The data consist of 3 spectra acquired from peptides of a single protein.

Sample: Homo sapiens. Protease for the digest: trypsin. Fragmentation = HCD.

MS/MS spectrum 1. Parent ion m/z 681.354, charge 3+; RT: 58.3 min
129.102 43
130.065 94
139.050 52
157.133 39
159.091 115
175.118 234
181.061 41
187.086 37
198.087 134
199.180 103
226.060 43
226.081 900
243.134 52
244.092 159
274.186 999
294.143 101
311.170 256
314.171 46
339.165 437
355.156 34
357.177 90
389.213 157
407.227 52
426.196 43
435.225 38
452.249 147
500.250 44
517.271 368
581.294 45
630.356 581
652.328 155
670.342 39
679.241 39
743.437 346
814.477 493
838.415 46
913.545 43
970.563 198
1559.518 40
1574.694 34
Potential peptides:
1. [+42.0106]-SNILEAWSEGVALLQDVR | almost certain
Ion assignments: 159.091 is immonium W | 175.118 is y1+ | 226.081 is b2-H2O+ | 243.134 is internal LE | 244.092 is b2+ | 274.186 is y2+ | 314.171 is internal LEA | 339.165 is b3-H2O+ | 357.177 is b3+ | 389.213 is y3+ | 452.249 is b4-H2O+ | 500.250 is y4-NH3+ | 517.271 is y4+ | 581.294 is b5-H2O+ | 630.356 is y5+ | 652.328 is b6-H2O+ | 670.342 is b6+ | 743.437 is y6+ | 814.477 is y7+ | 838.415 is b7-H2O+ | 913.545 is y8+ | 970.563 is y9+

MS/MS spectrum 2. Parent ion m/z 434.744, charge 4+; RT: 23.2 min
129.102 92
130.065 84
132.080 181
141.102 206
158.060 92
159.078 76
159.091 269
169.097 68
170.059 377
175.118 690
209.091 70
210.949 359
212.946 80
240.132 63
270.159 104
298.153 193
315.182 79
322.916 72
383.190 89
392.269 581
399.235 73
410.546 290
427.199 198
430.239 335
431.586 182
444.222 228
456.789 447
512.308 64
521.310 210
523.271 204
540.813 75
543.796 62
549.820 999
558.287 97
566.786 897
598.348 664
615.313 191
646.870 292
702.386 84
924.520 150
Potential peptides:
1. WKEPPGEEPVRKKR | almost certain
Ion assignments: 159.091 is immonium W | 175.118 is y1+ | 298.153 is b2-NH3+ | 315.182 is b2+ | 392.269 is y6++ | 399.235 is y10+++ | 427.199 is b3-NH3+ | 430.239 is p-H2O++++ | 431.586 is y11+++ | 444.222 is b3+ | 456.789 is y7++ | 512.308 is y8-H2O++ | 521.310 is y8++ | 523.271 is b4-H2O+ | 540.813 is y9-H2O++ | 549.820 is y9++ | 598.348 is y10++ | 646.870 is y11++ | 702.386 is y12-H2O++

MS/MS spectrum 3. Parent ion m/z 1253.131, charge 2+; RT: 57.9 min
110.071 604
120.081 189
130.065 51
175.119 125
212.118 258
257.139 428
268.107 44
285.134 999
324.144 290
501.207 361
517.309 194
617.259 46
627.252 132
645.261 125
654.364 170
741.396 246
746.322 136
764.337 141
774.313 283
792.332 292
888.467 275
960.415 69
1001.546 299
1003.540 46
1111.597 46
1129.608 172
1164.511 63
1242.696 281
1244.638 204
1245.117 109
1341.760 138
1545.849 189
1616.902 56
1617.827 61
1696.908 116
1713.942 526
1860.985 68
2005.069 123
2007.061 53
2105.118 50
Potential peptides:
1. HFTDGSFPAGFVLQLFSHTQLR | almost certain
Ion assignments: 110.071 is immonium H | 120.081 is immonium F | 175.119 is y1+ | 257.139 is a2+ | 285.134 is b2+ | 501.207 is b4+ | 517.309 is y4+ | 627.252 is b6-H2O+ | 645.261 is b6+ | 654.364 is y5+ | 741.396 is y6+ | 764.337 is a7+ | 774.313 is b7-H2O+ | 792.332 is b7+ | 888.467 is y7+ | 960.415 is b9+ | 1001.546 is y8+ | 1111.597 is y9-H2O+ | 1129.608 is y9+ | 1164.511 is b11+ | 1242.696 is y10+ | 1244.638 is p-NH3++ | 1341.760 is y11+ | 1545.849 is y13+ | 1616.902 is y14+ | 1617.827 is b15+ | 1696.908 is y15-NH3+ | 1713.942 is y15+ | 1860.985 is y16+ | 2005.069 is y18+

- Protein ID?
  Spindlin interactor and repressor of chromatin-binding protein (SPINDOC, Q9BUA3).

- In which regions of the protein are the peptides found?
  SNILEAWSEGVALLQDVR (126-143), WKEPPGEEPVRKKR (219-232), HFTDGSFPAGFVLQLFSHTQLR (264-285).

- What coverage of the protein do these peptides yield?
  14% coverage, from 54 of 381 residues.